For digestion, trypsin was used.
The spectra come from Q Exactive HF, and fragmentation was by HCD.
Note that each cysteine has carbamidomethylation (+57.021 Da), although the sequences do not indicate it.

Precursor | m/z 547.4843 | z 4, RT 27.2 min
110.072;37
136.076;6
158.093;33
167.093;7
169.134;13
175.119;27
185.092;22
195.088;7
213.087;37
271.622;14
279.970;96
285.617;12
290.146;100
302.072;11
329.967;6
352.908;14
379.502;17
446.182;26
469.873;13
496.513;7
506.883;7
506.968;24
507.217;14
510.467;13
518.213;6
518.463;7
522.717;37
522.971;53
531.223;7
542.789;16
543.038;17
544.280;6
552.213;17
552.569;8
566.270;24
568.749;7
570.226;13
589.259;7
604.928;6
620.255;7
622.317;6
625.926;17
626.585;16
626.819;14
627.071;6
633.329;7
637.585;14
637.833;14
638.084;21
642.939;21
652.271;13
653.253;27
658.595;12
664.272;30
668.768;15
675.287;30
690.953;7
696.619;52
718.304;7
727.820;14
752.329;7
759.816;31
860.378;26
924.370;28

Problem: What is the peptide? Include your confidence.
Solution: VPDYGHSQGQGHGDVTM(ox)DDR, probability 99%

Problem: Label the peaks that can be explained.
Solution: 175.119 = y1; 290.146 = y2; 552.213 = y4; 653.253 = y5; 752.329 = y6; 924.370 = y8; 531.223 = y9²⁺; 652.271 = y12²⁺; 759.816 = y14²⁺; 506.883 = y14³⁺; 552.569 = y15³⁺; 625.926 = y17³⁺; 664.272 = y18³⁺; 696.619 = y19³⁺; 718.304 = b14²⁺; 158.093 = y1-NH3; 589.259 = y5-CH4SO; 860.378 = y8-CH4SO; 522.717 = y9-NH3²⁺; 727.820 = y14-CH4SO²⁺; 169.134 = a2; 167.093 = int. GH-CO; 185.092 = int. PD-CO; 195.088 = int. GH; 213.087 = int. PD; 110.072 = imm(H); 136.076 = imm(Y)

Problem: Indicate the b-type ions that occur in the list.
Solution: b14.

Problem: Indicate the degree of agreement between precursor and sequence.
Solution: The computed m/z is 547.4844; the error is therefore -0.1 ppm.